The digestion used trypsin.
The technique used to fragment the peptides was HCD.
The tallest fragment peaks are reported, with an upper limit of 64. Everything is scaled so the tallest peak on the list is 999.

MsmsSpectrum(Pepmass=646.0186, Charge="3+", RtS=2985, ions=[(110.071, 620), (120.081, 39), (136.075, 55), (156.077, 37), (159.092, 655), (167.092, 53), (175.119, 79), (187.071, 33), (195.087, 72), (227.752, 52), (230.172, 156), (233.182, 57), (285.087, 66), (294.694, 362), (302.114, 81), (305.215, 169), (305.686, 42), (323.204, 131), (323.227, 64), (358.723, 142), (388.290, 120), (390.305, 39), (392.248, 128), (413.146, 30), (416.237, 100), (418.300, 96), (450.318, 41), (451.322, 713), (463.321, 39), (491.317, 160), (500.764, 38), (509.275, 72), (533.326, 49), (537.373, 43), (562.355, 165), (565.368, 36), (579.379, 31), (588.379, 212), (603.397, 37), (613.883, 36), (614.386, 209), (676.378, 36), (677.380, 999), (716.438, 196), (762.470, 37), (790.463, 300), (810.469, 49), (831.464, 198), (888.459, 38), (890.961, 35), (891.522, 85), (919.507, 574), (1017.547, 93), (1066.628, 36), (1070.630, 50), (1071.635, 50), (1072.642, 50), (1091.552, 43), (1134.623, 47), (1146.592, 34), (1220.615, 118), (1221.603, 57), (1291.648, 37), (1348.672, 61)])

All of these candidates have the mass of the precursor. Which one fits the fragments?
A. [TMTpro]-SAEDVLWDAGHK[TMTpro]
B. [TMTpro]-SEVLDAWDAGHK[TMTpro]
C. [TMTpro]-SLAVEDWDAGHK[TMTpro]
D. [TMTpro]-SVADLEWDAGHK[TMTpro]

(D)
b and y ions that find a matching peak: 15 for A, 15 for B, 15 for C and 20 for D.

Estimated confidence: 0.99
Ions assigned: y1 451.322, y2 588.379, y2 2+ 294.694, y3 2+ 323.204, y4 716.438, y4 2+ 358.723, y5 831.464, y5 2+ 416.237, y6 1017.547, y6 2+ 509.275, y7 1146.592, b1 392.248, b2 491.317, b3 562.355, b4 677.380, b5 790.463, b6 919.507, b8 1220.615, b9 1291.648, b10 1348.672, y6-NH3 2+ 500.764, a2 463.321, a5 762.470, GH-CO internal 167.092, AD internal 187.071, GH internal 195.087, WD internal 302.114, imm H 110.071, imm W 159.092, tag ion 305.215